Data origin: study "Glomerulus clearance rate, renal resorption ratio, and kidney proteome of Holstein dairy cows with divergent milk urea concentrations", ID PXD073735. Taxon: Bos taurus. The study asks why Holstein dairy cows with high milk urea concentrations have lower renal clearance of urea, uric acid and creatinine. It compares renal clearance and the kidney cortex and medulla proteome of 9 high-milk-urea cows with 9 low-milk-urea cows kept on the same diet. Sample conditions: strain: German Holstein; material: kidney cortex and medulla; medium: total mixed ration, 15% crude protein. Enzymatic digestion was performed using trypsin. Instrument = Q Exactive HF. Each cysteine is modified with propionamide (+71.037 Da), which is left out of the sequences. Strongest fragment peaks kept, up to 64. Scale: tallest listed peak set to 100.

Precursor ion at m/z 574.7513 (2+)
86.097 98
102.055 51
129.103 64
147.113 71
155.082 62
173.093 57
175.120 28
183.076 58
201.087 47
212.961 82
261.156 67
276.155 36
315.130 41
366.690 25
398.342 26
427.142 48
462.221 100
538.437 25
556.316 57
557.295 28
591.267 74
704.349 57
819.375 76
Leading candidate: EAEDLEGEEK (confidence 0.99)
Explained intensity: 65% | Bonds covered: 7 of 9 | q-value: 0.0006 | Protein's organism: Bos taurus | Precursor neutral mass: 1147.488 Da | Order taken from the database: E1-A2, G7-E8
What each peak is:
86.097 98 imm. L/I
102.055 51 a1
129.103 64 y1-H2O
147.113 71 y1
155.082 62 none
173.093 57 a2
175.120 28 none
183.076 58 b2-H2O
201.087 47 b2
212.961 82 none
261.156 67 none
276.155 36 y2
315.130 41 none
366.690 25 none
398.342 26 none
427.142 48 b4-H2O
462.221 100 y4
538.437 25 none
556.316 57 none
557.295 28 none
591.267 74 y5
704.349 57 y6
819.375 76 y7